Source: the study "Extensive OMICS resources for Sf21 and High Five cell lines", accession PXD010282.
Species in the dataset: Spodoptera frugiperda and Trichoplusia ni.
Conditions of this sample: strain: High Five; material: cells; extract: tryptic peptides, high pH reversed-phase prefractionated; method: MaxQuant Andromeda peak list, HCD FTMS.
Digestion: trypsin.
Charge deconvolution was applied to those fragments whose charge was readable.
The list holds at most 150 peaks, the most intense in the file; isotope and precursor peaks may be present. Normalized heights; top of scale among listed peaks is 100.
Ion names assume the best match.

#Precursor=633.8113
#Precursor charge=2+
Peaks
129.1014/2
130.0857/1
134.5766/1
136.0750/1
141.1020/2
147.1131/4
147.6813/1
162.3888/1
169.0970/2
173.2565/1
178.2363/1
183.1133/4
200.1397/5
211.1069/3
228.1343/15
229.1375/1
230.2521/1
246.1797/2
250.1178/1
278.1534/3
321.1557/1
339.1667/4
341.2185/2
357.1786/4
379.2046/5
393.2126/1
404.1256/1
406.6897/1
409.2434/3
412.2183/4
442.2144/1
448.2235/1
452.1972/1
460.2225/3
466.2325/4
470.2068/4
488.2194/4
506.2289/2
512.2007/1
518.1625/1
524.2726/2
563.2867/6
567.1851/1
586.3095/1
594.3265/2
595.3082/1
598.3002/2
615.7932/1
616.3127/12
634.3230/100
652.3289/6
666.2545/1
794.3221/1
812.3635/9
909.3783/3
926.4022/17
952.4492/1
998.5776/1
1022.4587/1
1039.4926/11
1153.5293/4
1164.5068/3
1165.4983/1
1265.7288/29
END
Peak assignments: y1 +K 147.11; y2 +V 246.18; y3 +Y 409.24; y4 +D 524.27; y5 +A 595.31; y6 +G 652.33; y7 +C[Carbamidomethyl] 812.36; y7^2+ 406.69; y8 +N 926.40; y9 +L 1039.49; y10 +N 1153.53; b2 +LN 228.13; b3 +L 341.22; y1-H2O 129.10; y1-NH3 130.09; y8-NH3 909.38; y9-NH3 1022.46; b2-NH3 211.11; a2 200.14; internal C[Carbamidomethyl]GAD 404.13; imm(Y) 136.08; b2 isotope 229.14
Sequences that fit:
  LNLNC[Carbamidomethyl]GADYVK, probability 0.99
Formula: C54H87N15O18S; Monoisotopic mass: 1265.6074 Da; Explained intensity: 30%; Backbone bonds with an ion: 10 of 10; Taxon: Trichoplusia ni; Order taken from the database: none